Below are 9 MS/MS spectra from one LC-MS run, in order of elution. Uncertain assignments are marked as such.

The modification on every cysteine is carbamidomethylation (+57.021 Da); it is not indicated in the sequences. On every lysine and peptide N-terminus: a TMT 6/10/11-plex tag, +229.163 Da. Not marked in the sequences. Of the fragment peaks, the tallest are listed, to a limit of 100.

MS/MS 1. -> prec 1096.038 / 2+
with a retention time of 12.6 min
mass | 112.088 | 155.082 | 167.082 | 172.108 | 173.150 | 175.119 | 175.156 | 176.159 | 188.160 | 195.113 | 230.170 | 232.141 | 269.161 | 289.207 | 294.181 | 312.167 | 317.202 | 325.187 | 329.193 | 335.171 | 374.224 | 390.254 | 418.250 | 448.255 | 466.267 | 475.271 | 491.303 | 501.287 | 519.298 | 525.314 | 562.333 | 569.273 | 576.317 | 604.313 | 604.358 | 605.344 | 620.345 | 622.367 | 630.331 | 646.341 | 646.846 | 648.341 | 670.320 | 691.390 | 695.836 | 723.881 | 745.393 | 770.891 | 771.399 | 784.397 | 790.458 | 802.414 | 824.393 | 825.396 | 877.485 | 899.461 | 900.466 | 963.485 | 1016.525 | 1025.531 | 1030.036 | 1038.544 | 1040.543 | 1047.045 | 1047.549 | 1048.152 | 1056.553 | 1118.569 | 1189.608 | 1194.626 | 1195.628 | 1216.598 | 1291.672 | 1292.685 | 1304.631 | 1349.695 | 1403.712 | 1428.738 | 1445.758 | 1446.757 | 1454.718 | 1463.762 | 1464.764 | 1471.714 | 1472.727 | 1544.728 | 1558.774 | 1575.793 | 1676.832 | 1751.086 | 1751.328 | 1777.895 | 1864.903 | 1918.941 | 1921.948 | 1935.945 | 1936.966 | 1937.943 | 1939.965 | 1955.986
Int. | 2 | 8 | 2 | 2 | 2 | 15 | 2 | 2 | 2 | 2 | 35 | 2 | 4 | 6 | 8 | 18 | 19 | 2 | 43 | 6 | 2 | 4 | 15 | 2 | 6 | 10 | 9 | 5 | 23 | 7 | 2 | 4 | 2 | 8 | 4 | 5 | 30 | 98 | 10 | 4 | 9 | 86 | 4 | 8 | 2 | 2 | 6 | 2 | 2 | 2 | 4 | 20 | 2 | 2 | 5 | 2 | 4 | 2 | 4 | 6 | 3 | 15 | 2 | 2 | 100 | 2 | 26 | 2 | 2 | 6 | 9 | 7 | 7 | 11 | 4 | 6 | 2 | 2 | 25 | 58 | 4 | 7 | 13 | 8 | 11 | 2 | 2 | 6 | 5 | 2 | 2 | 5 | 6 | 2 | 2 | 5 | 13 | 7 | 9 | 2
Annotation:
175.119  y1
232.141  y2
329.193  y3
525.314  y5
622.367  y6
317.202  b1
418.250  b2
519.298  b3
648.341  b4
745.393  b5
802.414  b6
899.461  b7
1216.598  b10
312.167  y3-NH3
605.344  y6-NH3
691.390  y7-H3PO4
790.458  y8-H3PO4
877.485  y9-H3PO4
1194.626  y12-H3PO4
1291.672  y13-H3PO4
646.341  y13-H3PO4++
1445.758  y15-H3PO4
501.287  b3-H2O
630.331  b4-H2O
784.397  b6-H2O
1471.714  b13-H3PO4
289.207  a1
390.254  a2
491.303  a3
620.345  a4
1047.045  prec-H3PO4++
155.082  int PG
195.113  int PP
294.181  int PPV
448.255  int PPVPG
569.273  int PGPPGY
112.088  Imm-R-NH3
230.170  cleaved tag
1195.628  y12-H3PO4 isotope
1472.727  b13-H3PO4 isotope
Proposed peptide: STTEPGPPGYSVS[Phospho]PPVPGR (99%)

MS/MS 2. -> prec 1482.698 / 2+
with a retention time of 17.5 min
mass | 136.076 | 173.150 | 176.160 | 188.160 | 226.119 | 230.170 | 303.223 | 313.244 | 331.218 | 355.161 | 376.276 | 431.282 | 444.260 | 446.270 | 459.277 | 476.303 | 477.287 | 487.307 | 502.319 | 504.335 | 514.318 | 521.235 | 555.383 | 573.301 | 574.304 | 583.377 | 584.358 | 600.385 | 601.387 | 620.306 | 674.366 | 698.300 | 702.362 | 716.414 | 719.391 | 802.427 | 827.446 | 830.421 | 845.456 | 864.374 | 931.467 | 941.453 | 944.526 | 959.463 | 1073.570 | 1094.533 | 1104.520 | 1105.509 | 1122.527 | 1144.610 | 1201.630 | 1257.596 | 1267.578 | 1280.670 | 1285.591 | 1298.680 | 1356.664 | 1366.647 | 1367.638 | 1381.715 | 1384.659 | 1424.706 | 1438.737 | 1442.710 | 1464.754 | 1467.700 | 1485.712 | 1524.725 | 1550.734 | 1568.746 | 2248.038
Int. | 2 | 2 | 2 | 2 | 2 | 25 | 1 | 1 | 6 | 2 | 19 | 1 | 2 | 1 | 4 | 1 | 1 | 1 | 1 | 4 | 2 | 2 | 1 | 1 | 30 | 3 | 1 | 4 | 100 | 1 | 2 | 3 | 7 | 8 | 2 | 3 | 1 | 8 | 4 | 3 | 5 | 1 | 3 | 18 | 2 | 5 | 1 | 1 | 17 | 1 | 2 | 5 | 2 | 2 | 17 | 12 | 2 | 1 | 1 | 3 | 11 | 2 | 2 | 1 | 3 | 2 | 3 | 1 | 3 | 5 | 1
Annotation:
376.276  y1
504.335  y2
601.387  y3
716.414  y4
845.456  y5
944.526  y6
1073.570  y7
1144.610  y8
1201.630  y9
1298.680  y10
331.218  b1
459.277  b2
574.304  b3
702.362  b4
830.421  b5
959.463  b6
1122.527  b7
1285.591  b8
1384.659  b9
1485.712  b10
487.307  y2-NH3
583.377  y3-H2O
584.358  y3-NH3
827.446  y5-H2O
1280.670  y10-H2O
1381.715  y11-H3PO4
941.453  b6-H2O
1104.520  b7-H2O
1105.509  b7-NH3
1267.578  b8-H2O
1366.647  b9-H2O
1367.638  b9-NH3
1467.700  b10-H2O
1568.746  b11-H3PO4
303.223  a1
431.282  a2
674.366  a4
802.427  a5
931.467  a6
1094.533  a7
1257.596  a8
1356.664  a9
226.119  int PQ
355.161  int PGAE
136.076  Imm-Y
230.170  cleaved tag
Proposed peptide: TQDQQEYYVTT[Phospho]PGAEVEDPQK (98%)

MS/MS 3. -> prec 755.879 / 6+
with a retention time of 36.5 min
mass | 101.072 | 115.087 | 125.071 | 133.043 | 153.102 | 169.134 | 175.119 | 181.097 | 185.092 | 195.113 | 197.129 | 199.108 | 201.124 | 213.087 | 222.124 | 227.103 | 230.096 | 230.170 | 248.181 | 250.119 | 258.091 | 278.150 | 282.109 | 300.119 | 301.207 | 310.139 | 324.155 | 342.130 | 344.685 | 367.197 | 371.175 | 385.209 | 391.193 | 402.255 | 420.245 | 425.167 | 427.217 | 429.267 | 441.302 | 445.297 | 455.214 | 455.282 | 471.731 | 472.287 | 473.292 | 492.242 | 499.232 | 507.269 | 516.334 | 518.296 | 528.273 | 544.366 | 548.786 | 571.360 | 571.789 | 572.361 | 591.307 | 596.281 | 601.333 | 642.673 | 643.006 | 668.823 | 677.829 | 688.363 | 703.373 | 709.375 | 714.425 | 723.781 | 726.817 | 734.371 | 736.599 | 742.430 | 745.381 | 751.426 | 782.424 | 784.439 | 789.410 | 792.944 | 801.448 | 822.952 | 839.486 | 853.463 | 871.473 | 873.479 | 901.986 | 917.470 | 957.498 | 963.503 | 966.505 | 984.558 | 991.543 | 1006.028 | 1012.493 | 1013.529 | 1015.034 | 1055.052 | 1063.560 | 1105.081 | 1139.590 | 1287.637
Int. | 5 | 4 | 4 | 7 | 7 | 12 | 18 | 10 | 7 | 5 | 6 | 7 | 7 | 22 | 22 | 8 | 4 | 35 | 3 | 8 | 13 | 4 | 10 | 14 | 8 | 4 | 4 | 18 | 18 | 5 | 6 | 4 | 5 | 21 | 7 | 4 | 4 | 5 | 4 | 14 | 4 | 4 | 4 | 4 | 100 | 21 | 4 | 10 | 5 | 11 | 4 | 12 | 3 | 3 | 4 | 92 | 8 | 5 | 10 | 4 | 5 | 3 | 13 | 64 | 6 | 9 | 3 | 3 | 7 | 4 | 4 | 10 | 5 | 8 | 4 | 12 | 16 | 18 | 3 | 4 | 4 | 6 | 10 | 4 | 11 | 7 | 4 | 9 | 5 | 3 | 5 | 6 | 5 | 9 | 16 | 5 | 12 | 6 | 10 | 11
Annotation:
175.119  y1
391.193  y3
492.242  y4
591.307  y5
688.363  y6
344.685  y6++
789.410  y7
917.470  y8
1287.637  y11
822.952  y12++
873.479  y13++
901.986  y14++
966.505  y15++
1015.034  y16++
1063.560  y17++
709.375  y17+++
301.207  b1
402.255  b2
473.292  b3
572.361  b4
784.439  b6
871.473  b7
984.558  b8
751.426  b10++
1012.493  b14++
1013.529  y9-NH3
507.269  y9-NH3++
957.498  y15-H2O++
1006.028  y16-H2O++
1055.052  y17-NH3++
1105.081  y18-H3PO4++
455.282  b3-H2O
853.463  b7-H2O
792.944  b11-H3PO4++
963.503  b14-H3PO4++
445.297  a3
544.366  a4
169.134  int VP-CO
181.097  int TP-H2O
185.092  int PD-CO
195.113  int PP
197.129  int VP
199.108  int TP
201.124  int SL
213.087  int PD
227.103  int PE
230.096  int PC-CO
258.091  int PC
282.109  int PDS-H2O
300.119  int PDS
324.155  int PPE
342.130  int PED
371.175  int PCL
385.209  int PVTS
455.214  int PEDI
499.232  int PCLQ
516.334  int GTK
518.296  int CK
742.430  int PEGTK
839.486  int PPEGTK
101.072  Imm-Q
133.043  Imm-C(cam)
230.170  cleaved tag
Proposed peptide: ATAVPDSLCKT[Phospho]PEDIST[Phospho]PPEGTKPCLQTPVTSER (90%) or ATAVPDSLCKT[Phospho]PEDIS[Phospho]TPPEGTKPCLQTPVTSER (5%)
Localization is not certain.

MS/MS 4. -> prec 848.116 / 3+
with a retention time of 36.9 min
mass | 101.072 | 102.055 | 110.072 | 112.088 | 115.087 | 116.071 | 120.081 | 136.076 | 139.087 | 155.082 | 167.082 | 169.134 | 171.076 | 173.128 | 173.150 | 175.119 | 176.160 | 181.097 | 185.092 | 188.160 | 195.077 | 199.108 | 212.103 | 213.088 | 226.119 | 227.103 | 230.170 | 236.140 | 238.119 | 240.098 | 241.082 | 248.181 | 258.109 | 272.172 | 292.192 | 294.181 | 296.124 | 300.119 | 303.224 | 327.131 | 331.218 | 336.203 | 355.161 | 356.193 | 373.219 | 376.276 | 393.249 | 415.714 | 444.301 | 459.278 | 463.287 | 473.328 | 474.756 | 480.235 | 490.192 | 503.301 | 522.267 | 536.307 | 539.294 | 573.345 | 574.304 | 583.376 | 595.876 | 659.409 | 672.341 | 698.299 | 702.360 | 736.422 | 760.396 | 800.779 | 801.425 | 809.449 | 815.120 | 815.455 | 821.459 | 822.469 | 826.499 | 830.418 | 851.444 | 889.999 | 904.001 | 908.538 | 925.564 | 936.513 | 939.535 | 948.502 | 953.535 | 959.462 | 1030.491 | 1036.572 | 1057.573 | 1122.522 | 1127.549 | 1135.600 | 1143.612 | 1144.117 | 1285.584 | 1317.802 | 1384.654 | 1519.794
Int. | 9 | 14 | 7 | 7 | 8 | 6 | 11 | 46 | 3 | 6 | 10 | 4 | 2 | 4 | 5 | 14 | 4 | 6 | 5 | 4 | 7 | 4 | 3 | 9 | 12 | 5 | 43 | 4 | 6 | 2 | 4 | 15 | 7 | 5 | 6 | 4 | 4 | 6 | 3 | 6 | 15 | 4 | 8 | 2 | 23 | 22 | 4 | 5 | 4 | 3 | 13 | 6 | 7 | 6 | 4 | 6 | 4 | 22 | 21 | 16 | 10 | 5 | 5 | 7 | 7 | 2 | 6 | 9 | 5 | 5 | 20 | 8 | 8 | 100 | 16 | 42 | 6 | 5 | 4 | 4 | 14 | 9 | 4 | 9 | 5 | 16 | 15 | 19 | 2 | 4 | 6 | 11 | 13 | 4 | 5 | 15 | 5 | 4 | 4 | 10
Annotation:
175.119  y1
373.219  y3
331.218  b1
444.301  b2
573.345  b3
925.564  b6
463.287  b6++
1317.802  b10
659.409  b10++
822.469  b13++
904.001  b14++
953.535  b15++
356.193  y3-NH3
539.294  y5-H3PO4
801.425  y7-H3PO4
1030.491  y9-H3PO4
1127.549  y10-H3PO4
1519.794  y14-H3PO4
760.396  y14-H3PO4++
936.513  y17-H3PO4++
1057.573  y19-H3PO4++
908.538  b6-NH3
503.301  b7-NH3++
1036.572  b17-H3PO4++
303.224  a1
815.455  prec-H3PO4+++
181.097  int PT-H2O
199.108  int PT
212.103  int PN
227.103  int EP
294.181  int PPV
327.131  int PND
393.249  int PPVV
490.192  int PNDY
102.055  Imm-E
112.088  Imm-R-NH3
136.076  Imm-Y
230.170  cleaved tag
Proposed peptide: TLEPVRPPVVPNDYVPS[Phospho]PTR (99%)

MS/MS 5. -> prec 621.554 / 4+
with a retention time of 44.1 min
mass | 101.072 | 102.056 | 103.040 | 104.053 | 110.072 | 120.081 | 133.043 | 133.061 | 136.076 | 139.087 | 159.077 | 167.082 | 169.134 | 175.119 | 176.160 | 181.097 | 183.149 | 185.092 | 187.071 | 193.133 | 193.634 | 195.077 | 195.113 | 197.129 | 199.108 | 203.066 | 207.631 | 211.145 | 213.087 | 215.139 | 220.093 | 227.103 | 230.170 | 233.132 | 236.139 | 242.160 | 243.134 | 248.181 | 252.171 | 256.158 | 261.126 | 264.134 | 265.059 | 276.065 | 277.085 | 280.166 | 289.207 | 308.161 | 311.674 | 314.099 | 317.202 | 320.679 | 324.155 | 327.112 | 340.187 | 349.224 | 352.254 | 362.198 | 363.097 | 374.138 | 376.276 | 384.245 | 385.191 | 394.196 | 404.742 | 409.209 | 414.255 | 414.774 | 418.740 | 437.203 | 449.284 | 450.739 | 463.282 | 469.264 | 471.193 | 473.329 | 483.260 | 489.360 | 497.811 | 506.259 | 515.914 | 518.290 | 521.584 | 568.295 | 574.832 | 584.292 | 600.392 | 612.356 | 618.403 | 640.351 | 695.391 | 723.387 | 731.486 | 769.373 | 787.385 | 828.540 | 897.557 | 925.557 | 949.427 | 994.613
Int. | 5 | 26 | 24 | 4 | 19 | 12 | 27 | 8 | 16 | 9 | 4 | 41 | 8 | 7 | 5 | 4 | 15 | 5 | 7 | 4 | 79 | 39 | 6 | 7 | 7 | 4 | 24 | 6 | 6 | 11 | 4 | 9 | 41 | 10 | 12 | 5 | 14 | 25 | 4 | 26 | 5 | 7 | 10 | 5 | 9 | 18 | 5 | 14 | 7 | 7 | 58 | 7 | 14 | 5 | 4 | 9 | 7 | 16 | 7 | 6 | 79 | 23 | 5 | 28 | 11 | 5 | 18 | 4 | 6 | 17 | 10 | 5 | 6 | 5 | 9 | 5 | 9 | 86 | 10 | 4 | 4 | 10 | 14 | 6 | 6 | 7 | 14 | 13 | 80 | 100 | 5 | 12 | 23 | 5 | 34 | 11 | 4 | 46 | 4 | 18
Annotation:
376.276  y1
489.360  y2
618.403  y3
731.486  y4
828.540  y5
414.774  y5++
317.202  b1
414.255  b2
640.351  b4
787.385  b5
600.392  y3-H2O
897.557  y6-H3PO4
449.284  y6-H3PO4++
994.613  y7-H3PO4
497.811  y7-H3PO4++
723.387  b5-CH4SO
769.373  b5-H2O
289.207  a1
612.356  a4
324.155  int PPE
340.187  int PLE
363.097  int SDC
374.138  int PEM[Oxidation]
471.193  int PPEM[Oxidation]
102.056  Imm-E
104.053  Imm-M
133.043  Imm-C(cam)
230.170  cleaved tag
Proposed peptide: SPPEM[Oxidation]LESDCPS[Phospho]PLELK (99%)

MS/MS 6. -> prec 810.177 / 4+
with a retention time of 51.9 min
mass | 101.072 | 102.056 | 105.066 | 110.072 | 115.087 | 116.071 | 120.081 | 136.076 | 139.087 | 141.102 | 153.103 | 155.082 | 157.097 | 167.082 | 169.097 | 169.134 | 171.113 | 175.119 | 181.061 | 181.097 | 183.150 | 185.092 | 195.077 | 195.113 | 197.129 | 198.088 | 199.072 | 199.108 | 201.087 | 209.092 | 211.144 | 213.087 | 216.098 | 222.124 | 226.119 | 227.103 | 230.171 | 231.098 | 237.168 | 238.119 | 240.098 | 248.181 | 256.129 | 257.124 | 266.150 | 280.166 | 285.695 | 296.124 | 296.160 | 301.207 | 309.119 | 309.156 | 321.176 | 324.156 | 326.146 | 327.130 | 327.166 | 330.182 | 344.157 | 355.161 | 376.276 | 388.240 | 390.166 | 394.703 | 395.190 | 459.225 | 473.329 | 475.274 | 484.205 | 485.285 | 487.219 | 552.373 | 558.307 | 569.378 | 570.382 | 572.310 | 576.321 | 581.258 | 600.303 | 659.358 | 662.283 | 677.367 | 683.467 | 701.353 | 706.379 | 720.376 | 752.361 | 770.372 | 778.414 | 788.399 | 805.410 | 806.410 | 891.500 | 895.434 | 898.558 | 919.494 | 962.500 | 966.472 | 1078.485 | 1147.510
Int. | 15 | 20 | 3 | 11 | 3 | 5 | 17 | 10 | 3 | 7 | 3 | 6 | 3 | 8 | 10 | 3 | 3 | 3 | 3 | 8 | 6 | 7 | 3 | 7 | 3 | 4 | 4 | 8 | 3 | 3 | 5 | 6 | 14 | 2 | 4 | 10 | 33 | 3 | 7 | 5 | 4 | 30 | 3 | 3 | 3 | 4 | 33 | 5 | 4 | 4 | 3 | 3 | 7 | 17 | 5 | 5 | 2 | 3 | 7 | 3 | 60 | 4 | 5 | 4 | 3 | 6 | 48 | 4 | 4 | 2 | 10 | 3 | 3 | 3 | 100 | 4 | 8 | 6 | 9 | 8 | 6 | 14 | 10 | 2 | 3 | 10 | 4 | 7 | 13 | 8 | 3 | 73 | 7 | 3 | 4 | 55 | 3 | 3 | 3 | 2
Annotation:
376.276  y1
473.329  y2
237.168  y2++
570.382  y3
285.695  y3++
683.467  y4
898.558  y6
301.207  b1
388.240  b2
475.274  b3
576.321  b4
677.367  b5
806.410  b6
919.494  b7
552.373  y3-H2O
558.307  b4-H2O
659.358  b5-H2O
788.399  b6-H2O
778.414  a6
891.500  a7
183.150  int LP-CO
195.113  int PP
198.088  int SQ-H2O
199.108  int PE-CO
209.092  int PE-H2O
211.144  int LP
213.087  int TE-H2O
216.098  int SQ
227.103  int PE
231.098  int TE
257.124  int QQ
324.156  int PPE
326.146  int SQQ-H2O
344.157  int SQQ
390.166  int PEY
487.219  int PPEY
600.303  int PPEYL
701.353  int PPEYLT
101.072  Imm-Q
102.056  Imm-E
136.076  Imm-Y
230.171  cleaved tag
Proposed peptide: ASSTTELPPEYLTS[Phospho]PLSQQSQLPPK (55%) or ASSTTELPPEYLTSPLS[Phospho]QQSQLPPK (15%) or ASSTTELPPEY[Phospho]LTSPLSQQSQLPPK (15%) or ASSTTELPPEYLT[Phospho]SPLSQQSQLPPK (10%)
Localization is not certain.

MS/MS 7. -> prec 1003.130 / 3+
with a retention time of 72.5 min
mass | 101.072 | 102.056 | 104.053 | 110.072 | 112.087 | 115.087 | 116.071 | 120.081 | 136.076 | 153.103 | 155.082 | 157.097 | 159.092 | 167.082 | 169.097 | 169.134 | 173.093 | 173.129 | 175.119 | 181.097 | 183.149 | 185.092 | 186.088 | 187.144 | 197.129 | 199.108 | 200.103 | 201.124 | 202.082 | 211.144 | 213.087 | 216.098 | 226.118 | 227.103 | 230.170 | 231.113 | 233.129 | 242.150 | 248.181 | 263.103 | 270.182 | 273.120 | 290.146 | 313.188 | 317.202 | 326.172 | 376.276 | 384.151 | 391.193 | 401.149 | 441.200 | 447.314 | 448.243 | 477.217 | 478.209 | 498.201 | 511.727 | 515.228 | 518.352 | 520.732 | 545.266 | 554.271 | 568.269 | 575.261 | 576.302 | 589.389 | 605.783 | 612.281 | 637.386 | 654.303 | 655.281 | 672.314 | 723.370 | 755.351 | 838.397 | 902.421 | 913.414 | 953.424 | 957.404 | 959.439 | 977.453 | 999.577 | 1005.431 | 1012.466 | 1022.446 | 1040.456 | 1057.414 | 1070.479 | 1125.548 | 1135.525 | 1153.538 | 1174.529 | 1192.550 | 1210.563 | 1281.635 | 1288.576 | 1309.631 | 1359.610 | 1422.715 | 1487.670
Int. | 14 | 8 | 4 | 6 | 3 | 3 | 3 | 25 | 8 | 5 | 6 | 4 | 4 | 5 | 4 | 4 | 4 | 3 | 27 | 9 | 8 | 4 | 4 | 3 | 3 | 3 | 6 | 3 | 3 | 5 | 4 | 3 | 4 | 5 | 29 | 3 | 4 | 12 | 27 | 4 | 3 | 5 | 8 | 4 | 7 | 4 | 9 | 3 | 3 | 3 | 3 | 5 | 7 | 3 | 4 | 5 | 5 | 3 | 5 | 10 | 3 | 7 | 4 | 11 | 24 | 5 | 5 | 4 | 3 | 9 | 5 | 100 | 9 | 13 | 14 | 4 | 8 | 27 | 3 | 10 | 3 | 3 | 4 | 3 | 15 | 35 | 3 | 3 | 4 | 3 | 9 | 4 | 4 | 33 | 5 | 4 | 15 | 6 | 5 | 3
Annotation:
175.119  y1
290.146  y2
478.209  y4
575.261  y5
672.314  y6
1057.414  y9
317.202  b1
448.243  b2
576.302  b3
723.370  b4
838.397  b5
953.424  b6
1040.456  b7
1153.538  b8
1210.563  b9
1309.631  b10
1422.715  b11
273.120  y2-NH3
654.303  y6-H2O
655.281  y6-NH3
755.351  y7-H3PO4
902.421  y8-H3PO4
959.439  y9-H3PO4
1174.529  y11-H3PO4
1288.576  y12-H3PO4
1359.610  y13-H3PO4
1487.670  y14-H3PO4
1022.446  b7-H2O
1135.525  b8-H2O
1192.550  b9-H2O
1012.466  a7
1125.548  a8
1281.635  a10
155.082  int PG
157.097  int GV
173.129  int SI-CO
186.088  int AN
200.103  int QA
201.124  int SI
202.082  int NS
216.098  int SQ
242.150  int LQ
263.103  int FD
270.182  int IGV
313.188  int LQA
401.149  int PGMD
498.201  int PPGMD
101.072  Imm-Q
104.053  Imm-M
112.087  Imm-R-NH3
120.081  Imm-F
230.170  cleaved tag
Proposed peptide: SMQFDDSIGVLQANSQGFT[Phospho]PPGMDR (99%)

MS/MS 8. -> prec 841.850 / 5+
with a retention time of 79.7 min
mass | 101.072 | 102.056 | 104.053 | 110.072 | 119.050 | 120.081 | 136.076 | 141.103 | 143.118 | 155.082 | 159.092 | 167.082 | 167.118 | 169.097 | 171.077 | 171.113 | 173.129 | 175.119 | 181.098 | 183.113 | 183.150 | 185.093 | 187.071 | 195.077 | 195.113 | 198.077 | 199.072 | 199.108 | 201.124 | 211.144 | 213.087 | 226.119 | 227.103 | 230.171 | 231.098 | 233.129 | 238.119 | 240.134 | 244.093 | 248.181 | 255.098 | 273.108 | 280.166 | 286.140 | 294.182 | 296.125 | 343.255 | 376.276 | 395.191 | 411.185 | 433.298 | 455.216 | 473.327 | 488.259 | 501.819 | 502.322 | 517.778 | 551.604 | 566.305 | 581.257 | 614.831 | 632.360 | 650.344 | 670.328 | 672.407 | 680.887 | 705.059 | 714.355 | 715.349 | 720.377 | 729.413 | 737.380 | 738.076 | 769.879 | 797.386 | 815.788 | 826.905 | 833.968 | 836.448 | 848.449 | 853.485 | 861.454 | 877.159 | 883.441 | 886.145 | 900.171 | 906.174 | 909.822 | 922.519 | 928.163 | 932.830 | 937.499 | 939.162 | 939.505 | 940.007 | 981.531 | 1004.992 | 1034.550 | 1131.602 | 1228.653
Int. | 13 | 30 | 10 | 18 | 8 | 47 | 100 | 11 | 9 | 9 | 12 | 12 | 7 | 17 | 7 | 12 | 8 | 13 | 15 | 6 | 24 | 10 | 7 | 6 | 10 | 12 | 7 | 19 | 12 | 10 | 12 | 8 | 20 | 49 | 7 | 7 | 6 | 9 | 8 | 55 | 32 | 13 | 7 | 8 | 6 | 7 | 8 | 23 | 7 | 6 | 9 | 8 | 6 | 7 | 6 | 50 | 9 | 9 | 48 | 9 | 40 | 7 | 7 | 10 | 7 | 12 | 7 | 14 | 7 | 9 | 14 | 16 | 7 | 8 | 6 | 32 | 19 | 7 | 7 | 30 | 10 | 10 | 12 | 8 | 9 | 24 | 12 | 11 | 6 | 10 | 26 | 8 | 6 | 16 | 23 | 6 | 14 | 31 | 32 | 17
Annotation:
175.119  y1
650.344  y6
737.380  y7
836.448  y8
937.499  y9
1034.550  y10
517.778  y10++
1131.602  y11
566.305  y11++
1228.653  y12
614.831  y12++
343.255  b1
705.059  b12+++
738.076  b13+++
848.449  b16+++
886.145  b17+++
909.822  b18+++
502.322  b5-H3PO4++
102.056  Imm-E
120.081  Imm-F
136.076  Imm-Y
230.171  cleaved tag
Proposed peptide: ISKFS[Phospho]PIEEAKDVESDLASYPPPTVSSSLTSR (75%) or IS[Phospho]KFSPIEEAKDVESDLASYPPPTVSSSLTSR (10%)
Localization is not certain.

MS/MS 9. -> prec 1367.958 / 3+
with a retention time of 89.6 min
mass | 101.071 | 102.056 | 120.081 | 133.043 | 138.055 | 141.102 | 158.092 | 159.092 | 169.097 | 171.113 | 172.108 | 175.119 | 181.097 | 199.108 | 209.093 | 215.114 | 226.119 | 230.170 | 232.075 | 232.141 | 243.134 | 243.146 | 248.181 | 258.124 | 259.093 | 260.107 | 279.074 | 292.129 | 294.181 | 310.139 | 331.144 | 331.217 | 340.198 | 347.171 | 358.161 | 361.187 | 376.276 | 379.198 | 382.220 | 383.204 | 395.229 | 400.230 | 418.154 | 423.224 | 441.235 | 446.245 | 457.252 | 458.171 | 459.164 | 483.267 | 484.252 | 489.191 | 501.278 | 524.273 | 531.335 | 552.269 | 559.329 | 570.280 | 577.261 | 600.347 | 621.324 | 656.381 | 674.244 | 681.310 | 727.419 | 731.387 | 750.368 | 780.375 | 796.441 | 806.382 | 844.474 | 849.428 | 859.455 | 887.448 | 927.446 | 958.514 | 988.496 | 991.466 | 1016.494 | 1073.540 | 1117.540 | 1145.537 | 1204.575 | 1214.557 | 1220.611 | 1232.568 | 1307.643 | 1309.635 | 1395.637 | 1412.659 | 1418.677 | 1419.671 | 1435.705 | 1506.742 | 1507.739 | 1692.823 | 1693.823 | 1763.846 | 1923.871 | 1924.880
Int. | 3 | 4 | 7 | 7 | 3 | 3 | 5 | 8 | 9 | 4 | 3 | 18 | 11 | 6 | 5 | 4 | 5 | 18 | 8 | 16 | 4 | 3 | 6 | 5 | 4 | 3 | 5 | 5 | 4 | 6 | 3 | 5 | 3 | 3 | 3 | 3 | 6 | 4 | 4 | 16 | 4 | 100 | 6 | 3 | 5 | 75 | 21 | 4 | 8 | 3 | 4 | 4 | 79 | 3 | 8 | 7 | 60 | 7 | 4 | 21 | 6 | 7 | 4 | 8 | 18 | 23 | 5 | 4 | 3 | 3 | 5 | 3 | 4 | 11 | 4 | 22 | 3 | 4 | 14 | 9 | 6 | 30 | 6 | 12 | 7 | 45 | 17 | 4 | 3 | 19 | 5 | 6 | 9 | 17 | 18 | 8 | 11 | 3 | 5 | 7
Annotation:
175.119  y1
232.141  y2
400.230  y4
501.278  y5
600.347  y6
731.387  y7
844.474  y8
958.514  y9
1073.540  y10
1220.611  y11
1307.643  y12
1435.705  y13
1506.742  y14
1692.823  y15
1763.846  y16
1923.871  y17
331.217  b1
446.245  b2
559.329  b3
656.381  b4
727.419  b5
887.448  b6
1016.494  b7
1145.537  b8
1232.568  b9
158.092  y1-NH3
215.114  y2-NH3
382.220  y4-H2O
383.204  y4-NH3
483.267  y5-H2O
484.252  y5-NH3
1418.677  y13-NH3
1214.557  b9-H2O
1412.659  b11-H3PO4
531.335  a3
859.455  a6
988.496  a7
1117.540  a8
1204.575  a9
141.102  int PA-CO
169.097  int PA
171.113  int PT-CO
181.097  int PT-H2O
199.108  int PT
226.119  int PAG
232.075  int AC
243.134  int LE
258.124  int AW
259.093  int EE
260.107  int VC
279.074  int PT[Phospho]
331.144  int VCA
358.161  int EEV
418.154  int CAW
441.235  int PTLE
458.171  int PACE
489.191  int CAWA
570.280  int PTLEE
674.244  int PACEES
101.071  Imm-Q
102.056  Imm-E
120.081  Imm-F
133.043  Imm-C(cam)
159.092  Imm-W
230.170  cleaved tag
1419.671  y13-NH3 isotope
1507.739  y14 isotope
1693.823  y15 isotope
1924.880  y17 isotope
Proposed peptide: TDIPACEESPT[Phospho]PTLEEVCAWAQSFDNLMVTPAGR (85%) or TDIPACEESPTPT[Phospho]LEEVCAWAQSFDNLMVTPAGR (10%)
Localization is not certain.

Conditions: The analysed material came from Mus musculus. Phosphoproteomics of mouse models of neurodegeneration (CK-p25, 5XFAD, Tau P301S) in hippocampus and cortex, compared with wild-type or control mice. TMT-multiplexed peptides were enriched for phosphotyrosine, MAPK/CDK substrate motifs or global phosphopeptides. Recorded for this sample: method: TMT labelled, phosphopeptide enrichment, LC-MS/MS. Protease for the digest: trypsin. Dissociation method: HCD.